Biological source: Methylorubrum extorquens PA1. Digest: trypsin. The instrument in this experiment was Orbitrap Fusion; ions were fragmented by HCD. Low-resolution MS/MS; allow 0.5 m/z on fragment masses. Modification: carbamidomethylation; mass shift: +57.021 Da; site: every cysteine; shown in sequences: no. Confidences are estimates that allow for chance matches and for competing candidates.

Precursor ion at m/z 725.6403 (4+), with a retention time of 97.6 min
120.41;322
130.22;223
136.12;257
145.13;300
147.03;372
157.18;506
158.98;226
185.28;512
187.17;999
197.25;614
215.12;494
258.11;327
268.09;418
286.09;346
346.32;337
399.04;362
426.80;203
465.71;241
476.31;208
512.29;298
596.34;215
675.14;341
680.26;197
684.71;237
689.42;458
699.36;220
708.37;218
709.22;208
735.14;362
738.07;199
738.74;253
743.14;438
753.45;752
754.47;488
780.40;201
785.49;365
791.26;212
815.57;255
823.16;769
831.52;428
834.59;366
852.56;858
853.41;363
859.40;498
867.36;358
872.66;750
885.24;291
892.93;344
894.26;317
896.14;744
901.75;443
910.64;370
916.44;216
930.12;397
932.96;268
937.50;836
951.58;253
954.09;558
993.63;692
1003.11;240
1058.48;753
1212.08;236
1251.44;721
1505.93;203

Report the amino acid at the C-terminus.
Lysine [K].

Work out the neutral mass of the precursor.
2898.532 Da, found by subtracting 1.00728 from the m/z and multiplying the difference by 4.

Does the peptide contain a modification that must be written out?
Nope.

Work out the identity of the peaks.
y1 +K at 147.03 | y6 at 753.45 | y7 +V at 852.56 | y7^2 at 426.80 | y8 +V at 951.58 | y8^2 at 476.31 | y16^2 at 937.50 | y17^2 +I at 993.63 | y18^2 +E at 1058.48 | y21^2 +EEQ at 1251.44 | y21^3 at 834.59 | y23^3 +AI at 896.14 | b2 +IT at 215.12 | b3 +A at 286.09 | b7 at 785.49 | b14^2 at 780.40 | y1-NH3 at 130.22 | a2 at 187.17 | a3 at 258.11 | y15^2 or b16^2 at 901.75 | imm. Y at 136.12 | y7+i at 853.41

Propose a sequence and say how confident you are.
ITAIEEQEIAGYKLELFVVSFEKDK
Confidence: very high

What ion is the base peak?
Identity of m/z 187.17: a2 - the first 2 residues (IT), charge 1+, minus CO.

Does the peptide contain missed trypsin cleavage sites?
The peptide has 2, after K13 and K23.

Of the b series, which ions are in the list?
b2, b3, b7 and b14.

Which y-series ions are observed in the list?
y1, y6, y7, y8, y16, y17, y18, y21 and y23.